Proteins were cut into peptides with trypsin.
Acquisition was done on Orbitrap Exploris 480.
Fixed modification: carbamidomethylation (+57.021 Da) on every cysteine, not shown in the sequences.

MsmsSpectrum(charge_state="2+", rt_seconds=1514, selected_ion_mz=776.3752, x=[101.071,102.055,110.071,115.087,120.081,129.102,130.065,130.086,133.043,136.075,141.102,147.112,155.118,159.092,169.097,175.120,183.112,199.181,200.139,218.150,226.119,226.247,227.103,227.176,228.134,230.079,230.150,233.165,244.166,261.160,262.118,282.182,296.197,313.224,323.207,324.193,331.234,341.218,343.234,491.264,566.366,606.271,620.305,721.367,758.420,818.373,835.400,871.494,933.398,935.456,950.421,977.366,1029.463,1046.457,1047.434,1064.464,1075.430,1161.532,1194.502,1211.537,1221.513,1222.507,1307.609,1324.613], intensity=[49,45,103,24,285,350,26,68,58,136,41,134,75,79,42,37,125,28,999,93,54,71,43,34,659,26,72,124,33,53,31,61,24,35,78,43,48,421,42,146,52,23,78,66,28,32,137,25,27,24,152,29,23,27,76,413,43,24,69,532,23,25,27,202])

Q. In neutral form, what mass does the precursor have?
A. The expression (m/z − 1.00728) × 2 evaluates to 1550.736 Da.

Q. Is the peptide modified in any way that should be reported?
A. No, none.

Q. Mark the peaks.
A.
147.112	y(1)
218.150	y(2)
331.234	y(3)
491.264	y(4)
620.305	y(5)
835.400	y(7)
950.421	y(8)
1064.464	y(9)
1211.537	y(10)
606.271	y(10)²⁺
1324.613	y(11)
228.134	b(2)
341.218	b(3)
1221.513	b(10)
129.102	y(1)-H2O
130.086	y(1)-NH3
818.373	y(7)-NH3
933.398	y(8)-NH3
1046.457	y(9)-H2O
1047.434	y(9)-NH3
1194.502	y(10)-NH3
1307.609	y(11)-NH3
323.207	b(3)-H2O
324.193	b(3)-NH3
200.139	a(2)
313.224	a(3)
199.181	internal-LL-CO
227.176	internal-LL
230.079	internal-ND
233.165	internal-LF-CO
261.160	internal-LF
262.118	internal-FN
102.055	imm(E)
120.081	imm(F)
133.043	imm(C(cam))
1222.507	b(10) M+1

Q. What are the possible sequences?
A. NLLFNDNTECLAK
Conf.: high, 99%

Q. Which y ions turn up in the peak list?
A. y1, y2, y3, y4, y5, y7, y8, y9, y10 and y11.